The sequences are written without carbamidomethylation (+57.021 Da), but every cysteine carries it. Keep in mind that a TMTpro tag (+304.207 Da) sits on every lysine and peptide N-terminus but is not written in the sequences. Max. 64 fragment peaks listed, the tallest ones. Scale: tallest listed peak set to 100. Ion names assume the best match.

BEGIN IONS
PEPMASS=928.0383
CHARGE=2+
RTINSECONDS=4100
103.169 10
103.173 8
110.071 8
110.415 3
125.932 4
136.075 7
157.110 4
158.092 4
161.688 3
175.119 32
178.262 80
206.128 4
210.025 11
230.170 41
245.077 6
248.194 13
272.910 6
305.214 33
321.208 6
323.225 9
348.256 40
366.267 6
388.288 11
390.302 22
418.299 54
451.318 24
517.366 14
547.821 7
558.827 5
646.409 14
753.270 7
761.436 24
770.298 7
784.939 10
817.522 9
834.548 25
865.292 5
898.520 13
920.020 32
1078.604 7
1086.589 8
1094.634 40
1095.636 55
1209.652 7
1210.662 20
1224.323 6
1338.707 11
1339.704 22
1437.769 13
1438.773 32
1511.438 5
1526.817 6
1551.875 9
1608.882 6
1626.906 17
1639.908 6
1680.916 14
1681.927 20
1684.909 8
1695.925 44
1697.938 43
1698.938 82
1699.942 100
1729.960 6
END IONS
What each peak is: 175.12 [y1] | 834.55 [y4] | 1094.63 [y6] | 547.82 [y6(2+)] | 1209.65 [y7] | 1338.71 [y8] | 1437.77 [y9] | 418.30 [b1] | 517.37 [b2] | 646.41 [b3] | 761.44 [b4] | 157.11 [y1-18] | 158.09 [y1-17] | 817.52 [y4-17] | 390.30 [a1] | 305.21 [whole tag]
Best candidate: LVEDMENKIR, 99%
Monoisotopic mass: 1854.0530 Da; Matched intensity: 26%; Protein match: F-actin-capping protein subunit beta (Capzb, P47757); Taxon: Mus musculus

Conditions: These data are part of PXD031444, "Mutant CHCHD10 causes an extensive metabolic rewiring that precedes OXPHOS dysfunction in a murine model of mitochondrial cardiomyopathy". Sample from Mus musculus. The sample: material: heart. Digested with trypsin. Instrument = Orbitrap Fusion Lumos; fragmentation = HCD.